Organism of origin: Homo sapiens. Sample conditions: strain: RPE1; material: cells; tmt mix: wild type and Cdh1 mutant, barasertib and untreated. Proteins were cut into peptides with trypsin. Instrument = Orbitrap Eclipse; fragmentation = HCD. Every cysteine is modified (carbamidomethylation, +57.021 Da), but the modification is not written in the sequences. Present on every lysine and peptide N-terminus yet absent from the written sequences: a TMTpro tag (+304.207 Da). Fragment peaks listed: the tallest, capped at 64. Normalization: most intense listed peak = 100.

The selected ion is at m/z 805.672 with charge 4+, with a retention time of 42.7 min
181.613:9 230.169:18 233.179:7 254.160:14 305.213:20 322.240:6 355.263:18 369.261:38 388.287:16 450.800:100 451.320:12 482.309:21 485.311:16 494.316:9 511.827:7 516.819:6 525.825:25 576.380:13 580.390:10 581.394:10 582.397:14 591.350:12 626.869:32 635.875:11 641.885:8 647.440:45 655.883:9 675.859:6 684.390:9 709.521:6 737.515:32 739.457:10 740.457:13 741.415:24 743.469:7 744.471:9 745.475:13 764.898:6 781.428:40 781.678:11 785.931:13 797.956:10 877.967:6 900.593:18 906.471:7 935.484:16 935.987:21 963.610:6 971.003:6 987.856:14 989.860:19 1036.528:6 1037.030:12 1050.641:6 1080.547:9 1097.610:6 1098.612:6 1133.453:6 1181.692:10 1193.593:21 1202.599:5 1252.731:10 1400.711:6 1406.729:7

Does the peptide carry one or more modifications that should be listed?
Yes, record phosphorylation on S15.

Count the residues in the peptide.
20 residues long.

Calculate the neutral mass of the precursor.
3218.659 Da = 4 × (m/z − 1.00728).

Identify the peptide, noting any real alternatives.
KPESPYGNLCDAPDS[Phospho]PRPVK [secure]

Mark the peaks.
int. PR 254.160; cleaved tag 305.213; b1(2+) 369.261; y5(2+) 450.800; y1 451.320; b3(2+) 482.309; y6-H3PO4(2+) 485.311; b4-H2O(2+) 516.819; b4(2+) 525.825; y8-H3PO4(2+) 591.350; y9-H3PO4(2+) 626.869; y3 647.440; b6(2+) 655.883; y9(2+) 675.859; b7(2+) 684.390; a1 709.521; b1 737.515; b8(2+) 741.415; b9(2+) 797.956; b10(2+) 877.967; y5 900.593; y14-H3PO4(2+) 906.471; b11(2+) 935.484; b11(2+) iso1 935.987; b3 963.610; b12(2+) 971.003; y16-H3PO4(2+) 1036.528; y16-H3PO4(2+) iso1 1037.030; b4 1050.641; y8-H3PO4 1181.692; y9-H3PO4 1252.731